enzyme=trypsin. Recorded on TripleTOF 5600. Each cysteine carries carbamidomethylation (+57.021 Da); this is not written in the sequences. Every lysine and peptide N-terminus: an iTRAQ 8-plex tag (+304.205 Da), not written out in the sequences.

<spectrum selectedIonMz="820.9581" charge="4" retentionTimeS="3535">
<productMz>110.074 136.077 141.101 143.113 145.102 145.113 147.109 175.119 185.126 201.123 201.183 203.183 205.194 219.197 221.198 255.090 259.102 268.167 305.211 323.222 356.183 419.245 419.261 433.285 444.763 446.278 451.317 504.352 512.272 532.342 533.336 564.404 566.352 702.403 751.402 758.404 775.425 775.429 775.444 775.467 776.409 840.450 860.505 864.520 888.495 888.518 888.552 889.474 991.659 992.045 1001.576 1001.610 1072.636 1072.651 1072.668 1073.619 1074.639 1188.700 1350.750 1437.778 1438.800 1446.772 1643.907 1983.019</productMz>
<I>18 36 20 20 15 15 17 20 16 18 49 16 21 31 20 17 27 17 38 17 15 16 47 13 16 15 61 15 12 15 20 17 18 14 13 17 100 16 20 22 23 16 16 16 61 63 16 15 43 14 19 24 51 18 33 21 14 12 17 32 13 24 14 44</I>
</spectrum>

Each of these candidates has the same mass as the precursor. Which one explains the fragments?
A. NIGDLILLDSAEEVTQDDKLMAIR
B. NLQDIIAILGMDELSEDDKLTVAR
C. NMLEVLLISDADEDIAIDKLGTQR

Pick B, NLQDIIAILGMDELSEDDKLTVAR. Matches (b and y ions) = 3 for A, 13 for B and 3 for C.

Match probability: 99%
Peak annotations:
175.119	y(1)+
446.278	y(4)+
991.659	y(6)+
1350.750	y(9)+
1437.778	y(10)+
840.450	y(12)++
1983.019	y(15)+
419.261	b(1)+
532.342	b(2)+
775.425	b(4)+
888.518	b(5)+
1001.610	b(6)+
1072.636	b(7)+
889.474	y(13)-NH3++
758.404	b(4)-NH3+
504.352	a(2)+
305.211	cleaved tag